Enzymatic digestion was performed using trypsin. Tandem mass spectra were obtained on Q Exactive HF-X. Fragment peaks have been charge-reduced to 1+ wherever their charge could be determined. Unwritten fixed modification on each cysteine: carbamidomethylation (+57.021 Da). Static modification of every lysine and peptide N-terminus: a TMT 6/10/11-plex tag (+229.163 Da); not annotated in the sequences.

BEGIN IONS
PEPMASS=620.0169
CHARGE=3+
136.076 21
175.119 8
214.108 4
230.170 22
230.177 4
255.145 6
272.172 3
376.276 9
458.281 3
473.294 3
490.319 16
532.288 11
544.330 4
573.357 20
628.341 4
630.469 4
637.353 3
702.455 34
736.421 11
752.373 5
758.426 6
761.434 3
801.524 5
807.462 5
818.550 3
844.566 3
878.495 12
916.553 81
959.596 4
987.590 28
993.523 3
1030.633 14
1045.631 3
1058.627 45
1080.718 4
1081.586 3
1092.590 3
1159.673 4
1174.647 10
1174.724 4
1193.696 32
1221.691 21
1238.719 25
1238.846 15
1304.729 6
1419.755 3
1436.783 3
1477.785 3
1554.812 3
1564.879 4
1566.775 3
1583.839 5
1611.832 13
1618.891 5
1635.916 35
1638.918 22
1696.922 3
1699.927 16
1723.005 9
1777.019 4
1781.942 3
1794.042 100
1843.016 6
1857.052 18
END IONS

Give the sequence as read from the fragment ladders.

Precursor (3+) at m/z 620.0169: neutral mass 1857.029 Da.

Start at 19.018 (water plus a proton) and follow the y series from the C-terminus:
y1 376.276: +357.258 = K(+229.16)
y2 490.319: +114.043 = N
y3 637.353: +147.034 = M(+15.99)
Whole peptide (MH+) minus the last y ion: 1220.68 = residues not identified by this step

The b ladder begins at 1.007 (a proton) and is read from the N-terminus:
b2 702.455: +701.448 = a gap that may be D + K(+229.16), after taking off the terminal +229.16 (this step gives no order)
b3 801.524: +99.069 = V
b4 916.553: +115.029 = D
b5 987.590: +71.037 = A
b6 1058.627: +71.037 = A
b7 1221.691: +163.064 = Y
What remains between the final b ion and the whole peptide (MH+, less water)? 618.33 = residues not identified by this step

Together the steps give [701.448 Da]VDAAYM[Oxidation]NK, with each open stretch written as its mass.

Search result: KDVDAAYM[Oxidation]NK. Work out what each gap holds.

Gap 701.448 -> [TMT6plex]-K[TMT6plex]D (701.448)
The whole peptide comes to 1857.027 Da, against 1857.029 measured.

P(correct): 99%
Ions assigned: y1 at 376.276, y2 at 490.319, y3 at 637.353, b2 at 702.455, b3 at 801.524, b4 at 916.553, b5 at 987.590, b6 at 1058.627, b7 at 1221.691, y2-NH3 at 473.294, y3-CH4SO at 573.357, y4-CH4SO at 736.421, y5-CH4SO at 807.462, y6-CH4SO at 878.495, y7-CH4SO at 993.523, y8-CH4SO at 1092.590, b8-CH4SO at 1304.729, a5 at 959.596, a6 at 1030.633, a7 at 1193.696, immonium Y at 136.076, cleaved tag at 230.170